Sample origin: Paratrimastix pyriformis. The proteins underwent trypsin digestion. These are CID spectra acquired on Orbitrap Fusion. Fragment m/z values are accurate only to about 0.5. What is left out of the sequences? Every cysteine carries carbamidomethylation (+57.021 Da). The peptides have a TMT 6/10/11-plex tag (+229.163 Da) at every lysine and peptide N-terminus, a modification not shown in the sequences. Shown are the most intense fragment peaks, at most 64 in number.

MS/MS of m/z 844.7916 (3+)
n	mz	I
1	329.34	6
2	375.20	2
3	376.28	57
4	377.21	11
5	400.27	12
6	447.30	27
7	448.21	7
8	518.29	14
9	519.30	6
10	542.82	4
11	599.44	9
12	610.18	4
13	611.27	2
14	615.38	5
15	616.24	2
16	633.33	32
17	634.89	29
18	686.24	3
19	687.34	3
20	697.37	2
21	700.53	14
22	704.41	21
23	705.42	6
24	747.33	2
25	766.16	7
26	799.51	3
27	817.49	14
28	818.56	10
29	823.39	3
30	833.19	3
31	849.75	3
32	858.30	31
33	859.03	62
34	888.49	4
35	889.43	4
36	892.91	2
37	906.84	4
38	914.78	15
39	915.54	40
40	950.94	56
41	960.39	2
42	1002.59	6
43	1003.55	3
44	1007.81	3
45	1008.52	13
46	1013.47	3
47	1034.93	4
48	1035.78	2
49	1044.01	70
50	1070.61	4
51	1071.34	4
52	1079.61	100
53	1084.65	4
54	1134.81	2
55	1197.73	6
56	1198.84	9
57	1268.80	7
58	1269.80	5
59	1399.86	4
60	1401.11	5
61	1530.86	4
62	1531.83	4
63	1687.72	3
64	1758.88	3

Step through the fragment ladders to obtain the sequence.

The precursor is at m/z 844.7916, its charge is 3+, and its neutral mass is 2531.353 Da.

The y ions, taken from the C-terminus, build up from water plus a proton (19.018):
y1 376.28: +357.26 = K(+229.16)
y2 447.30: +71.02 = A
y3 518.29: +70.99 = A
y4 633.33: +115.04 = D
y5 704.41: +71.08 = A
y6 817.49: +113.08 = L/I
y7 888.49: +71.00 = A
y8 1002.59: +114.10 = N
From: last y ion; to: whole peptide (MH+); difference: 1529.77 = a gap that this step does not resolve

b series, N-terminal residue first, counted from a proton (1.007):
b1 329.34: +328.33 = V with the terminal +229.16
b2 400.27: +70.93 = A
b? 697.37: +297.10 = tentatively C(+57.02) + H, order unknown
b? 1013.47: +316.10 = tentatively C(+57.02) + R, order unknown
b? 1084.65: +71.18 = A
b? 1197.73: +113.08 = L/I
b? 1268.80: +71.07 = A
b? 1399.86: +131.06 = M
b? 1530.86: +131.00 = M

Putting the steps together: VA[gap 297.10][gap 316.10]ALAMMNALADAAK. This is not a full sequence. L = Leu or Ile.

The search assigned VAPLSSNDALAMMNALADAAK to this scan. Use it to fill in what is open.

297.10 Da is PLS, whose residues add up to 297.169.
316.10 Da is SND, whose residues add up to 316.102.
The whole peptide comes to 2531.349 Da, against 2531.353 measured.

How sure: 99%
Peak assignments:
mz,ion
329.34,b1
376.28,y1
377.21,y1 iso1
400.27,b2
447.30,y2
448.21,y2 iso1
518.29,y3
519.30,y3 iso1
599.44,b10(2+)
615.38,y4-H2O
616.24,y4-H2O iso1
633.33,y4
634.89,b11(2+)
697.37,b5
700.53,b12(2+)
704.41,y5
705.42,y5 iso1
799.51,y6-H2O
817.49,y6
858.30,b15(2+)
888.49,y7
914.78,b16(2+)
950.94,b17(2+)
1002.59,y8
1003.55,y8 iso1
1013.47,b8
1044.01,b19(2+)
1084.65,b9
1197.73,b10
1268.80,b11
1269.80,b11 iso1
1399.86,b12
1530.86,b13
1531.83,b13 iso1